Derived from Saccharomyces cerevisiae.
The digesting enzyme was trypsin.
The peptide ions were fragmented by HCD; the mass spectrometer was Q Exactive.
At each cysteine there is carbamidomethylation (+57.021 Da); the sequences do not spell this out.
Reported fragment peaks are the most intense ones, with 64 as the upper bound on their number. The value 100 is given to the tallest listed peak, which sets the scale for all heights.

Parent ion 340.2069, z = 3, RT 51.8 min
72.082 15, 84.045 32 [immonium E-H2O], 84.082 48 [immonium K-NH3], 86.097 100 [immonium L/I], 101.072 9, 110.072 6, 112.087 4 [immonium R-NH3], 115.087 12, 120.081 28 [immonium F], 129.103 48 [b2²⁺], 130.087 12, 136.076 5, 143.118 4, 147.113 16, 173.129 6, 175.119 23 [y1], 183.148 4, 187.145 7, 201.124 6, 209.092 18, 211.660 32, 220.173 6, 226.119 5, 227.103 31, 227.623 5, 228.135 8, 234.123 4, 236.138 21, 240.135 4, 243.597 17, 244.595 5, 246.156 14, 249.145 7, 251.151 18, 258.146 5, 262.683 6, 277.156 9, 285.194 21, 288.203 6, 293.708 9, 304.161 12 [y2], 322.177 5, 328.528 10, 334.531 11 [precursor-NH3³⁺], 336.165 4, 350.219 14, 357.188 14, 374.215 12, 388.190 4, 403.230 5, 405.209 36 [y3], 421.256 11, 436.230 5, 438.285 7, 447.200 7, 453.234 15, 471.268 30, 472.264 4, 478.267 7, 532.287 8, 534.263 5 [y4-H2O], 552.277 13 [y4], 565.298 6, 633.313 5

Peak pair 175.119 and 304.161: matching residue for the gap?
It works out to 129.042, which fits glutamate (E) (residue mass 129.043).

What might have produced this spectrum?
KKPIFTER
Reliability: confident, 99%
Alternative assignments: n/a
Probably co-isolated: IHVAQPQAR, charge 3, m/z 340.53; its peaks: y2 246.156, b2 251.151, b3 350.219, y3 374.215, b4 421.256, y4 471.268